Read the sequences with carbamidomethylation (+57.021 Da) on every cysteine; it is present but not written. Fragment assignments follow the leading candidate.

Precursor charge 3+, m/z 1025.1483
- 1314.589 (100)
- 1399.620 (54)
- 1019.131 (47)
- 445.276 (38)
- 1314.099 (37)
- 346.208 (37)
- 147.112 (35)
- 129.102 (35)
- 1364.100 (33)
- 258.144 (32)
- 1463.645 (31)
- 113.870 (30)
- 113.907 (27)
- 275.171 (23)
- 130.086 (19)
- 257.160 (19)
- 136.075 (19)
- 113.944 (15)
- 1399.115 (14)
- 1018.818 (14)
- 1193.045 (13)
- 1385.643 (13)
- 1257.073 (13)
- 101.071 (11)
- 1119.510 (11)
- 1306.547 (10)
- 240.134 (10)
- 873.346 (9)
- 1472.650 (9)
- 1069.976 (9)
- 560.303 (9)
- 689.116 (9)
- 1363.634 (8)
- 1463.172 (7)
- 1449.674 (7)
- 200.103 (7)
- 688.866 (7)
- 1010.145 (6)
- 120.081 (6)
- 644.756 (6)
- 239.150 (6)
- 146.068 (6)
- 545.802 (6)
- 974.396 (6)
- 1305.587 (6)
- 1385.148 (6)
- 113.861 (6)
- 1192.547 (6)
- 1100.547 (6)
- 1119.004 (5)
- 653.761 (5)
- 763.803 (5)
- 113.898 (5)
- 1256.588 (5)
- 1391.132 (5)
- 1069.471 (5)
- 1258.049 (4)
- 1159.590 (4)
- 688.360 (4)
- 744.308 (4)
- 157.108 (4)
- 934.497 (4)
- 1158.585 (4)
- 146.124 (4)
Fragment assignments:
immonium Q 101.071
immonium F 120.081
y(1)-H2O 129.102
y(1)-NH3 130.086
immonium Y 136.075
y(1) 147.112
y(2)-H2O 257.160
y(2)-NH3 258.144
y(2) 275.171
y(3) 346.208
y(4) 445.276
y(9) 2+ 545.802
y(5) 560.303
b(10)-H2O 2+ 644.756
b(10) 2+ 653.761
y(6) 688.360
b(5) 744.308
b(12) 2+ 763.803
b(6) 873.346
y(8) 934.497
b(7) 974.396
b(17) 2+ 1069.471
b(17) 2+ 13C 1069.976
b(18) 2+ 1119.004
b(18) 2+ 13C 1119.510
b(19) 2+ 1192.547
b(19) 2+ 13C 1193.045
b(24) 2+ 1463.172
Putative IDs:
1) RCTYYETCATYGLNVERVFQDVAQK with an M+2 precursor - 0.85
2) RCTYYETCATYGLN(deam)VERVFQDVAQK with an M+1 precursor - 0.15
Either deamidation, or the instrument picked a heavier isotope.
Elemental formula: C133H203N37O43S2 | Explained intensity: 41% | Observed mass: 3072.423 Da (M+2 peak)

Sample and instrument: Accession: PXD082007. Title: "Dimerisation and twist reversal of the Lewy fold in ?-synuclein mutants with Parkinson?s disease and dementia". The material is from Homo sapiens. Conditions of this sample: material: brain; extract: sarkosyl-insoluble fraction; method: label-free LC-MS/MS, Q Exactive Plus. Enzymatic digestion was performed using trypsin. Fragmentation used: HCD.